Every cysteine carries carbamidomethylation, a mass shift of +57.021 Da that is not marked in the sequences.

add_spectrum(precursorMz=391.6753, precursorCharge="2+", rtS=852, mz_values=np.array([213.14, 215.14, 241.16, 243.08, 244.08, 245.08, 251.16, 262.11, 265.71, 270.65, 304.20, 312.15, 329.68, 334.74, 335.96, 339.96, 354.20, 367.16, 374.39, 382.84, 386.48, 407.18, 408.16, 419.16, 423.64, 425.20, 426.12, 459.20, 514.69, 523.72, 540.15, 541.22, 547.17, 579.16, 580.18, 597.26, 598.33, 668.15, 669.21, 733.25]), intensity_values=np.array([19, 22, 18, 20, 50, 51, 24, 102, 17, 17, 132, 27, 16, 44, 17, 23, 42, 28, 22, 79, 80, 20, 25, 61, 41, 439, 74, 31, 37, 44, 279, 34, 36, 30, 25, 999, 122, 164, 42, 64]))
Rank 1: GGAGDYSR
Assignment confidence: confident, 99%
Elemental formula: C31H47N11O13; Calculated mass: 781.3355 Da; Mass error: +0.7 ppm; Intensity explained: 73%; Backbone bonds with an ion: 5 of 7; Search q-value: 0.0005; Neutral mass: 781.336 Da
Assigned peaks:
243.08,b_4
244.08,y_2-H2O
245.08,y_2-NH3
262.11,y_2
334.74,y_6++
407.18,y_3-H2O
408.16,y_3-NH3
425.20,y_3
426.12,y_3 M+1
540.15,y_4
541.22,y_4 M+1
579.16,y_5-H2O
597.26,y_5
598.33,y_5 M+1
668.15,y_6
669.21,y_6 M+1

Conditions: Biological source: Bacillus subtilis subsp. subtilis NCIB 3610 = ATCC 6051 = DSM 10. Recorded for this sample: strain: NCIB 3610; material: pellicle biofilm cells; time: 32 h. Protein digestion was performed with trypsin. The fragments were produced by HCD. Expect fragment mass errors of up to 0.5 m/z.